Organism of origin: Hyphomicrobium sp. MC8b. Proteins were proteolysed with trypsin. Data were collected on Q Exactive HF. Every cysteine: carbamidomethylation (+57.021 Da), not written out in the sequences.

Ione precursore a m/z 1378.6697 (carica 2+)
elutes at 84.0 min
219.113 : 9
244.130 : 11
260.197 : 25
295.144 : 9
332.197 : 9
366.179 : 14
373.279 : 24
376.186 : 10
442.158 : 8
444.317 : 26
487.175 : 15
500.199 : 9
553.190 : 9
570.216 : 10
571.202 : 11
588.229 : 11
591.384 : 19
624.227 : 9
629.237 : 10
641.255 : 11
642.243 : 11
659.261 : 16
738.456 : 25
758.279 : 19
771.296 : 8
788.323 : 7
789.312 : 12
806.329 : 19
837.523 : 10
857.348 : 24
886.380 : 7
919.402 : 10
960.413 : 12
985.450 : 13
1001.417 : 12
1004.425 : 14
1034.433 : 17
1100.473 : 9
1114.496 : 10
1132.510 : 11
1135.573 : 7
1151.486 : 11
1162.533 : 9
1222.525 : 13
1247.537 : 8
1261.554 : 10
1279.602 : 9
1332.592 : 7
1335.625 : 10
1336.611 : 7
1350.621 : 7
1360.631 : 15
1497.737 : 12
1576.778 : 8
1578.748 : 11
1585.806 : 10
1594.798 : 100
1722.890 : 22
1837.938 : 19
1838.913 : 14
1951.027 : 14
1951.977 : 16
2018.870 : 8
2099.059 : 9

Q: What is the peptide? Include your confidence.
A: AENGDTAFLDKPGSEEEEVFFALLK (0.99)

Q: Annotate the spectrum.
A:
- y(2), 260.197
- y(3), 373.279
- y(4), 444.317
- y(5), 591.384
- y(6), 738.456
- y(7), 837.523
- y(13), 1497.737
- y(14), 1594.798
- y(15), 1722.890
- y(16), 1837.938
- y(17), 1951.027
- y(20)(2+), 1135.573
- b(5), 487.175
- b(6), 588.229
- b(7), 659.261
- b(8), 806.329
- b(9), 919.402
- b(10), 1034.433
- b(11), 1162.533
- b(18)(2+), 960.413
- b(19), 2018.870
- y(14)-18, 1576.778
- b(6)-18, 570.216
- b(6)-17, 571.202
- b(7)-18, 641.255
- b(7)-17, 642.243
- b(8)-18, 788.323
- b(8)-17, 789.312
- b(19)-17(2+), 1001.417
- int(AF), 219.113
- int(DK), 244.130
- int(FF), 295.144
- int(AFL), 332.197
- int(FFA), 366.179
- int(FLD), 376.186
- int(PGSEE), 500.199
- int(PGSEEE), 629.237

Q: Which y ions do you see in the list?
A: y2, y3, y4, y5, y6, y7, y13, y14, y15, y16, y17 and y20.

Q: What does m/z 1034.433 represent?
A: m/z 1034.433 is b(10): the first 10 residues (AENGDTAFLD), charge 1+.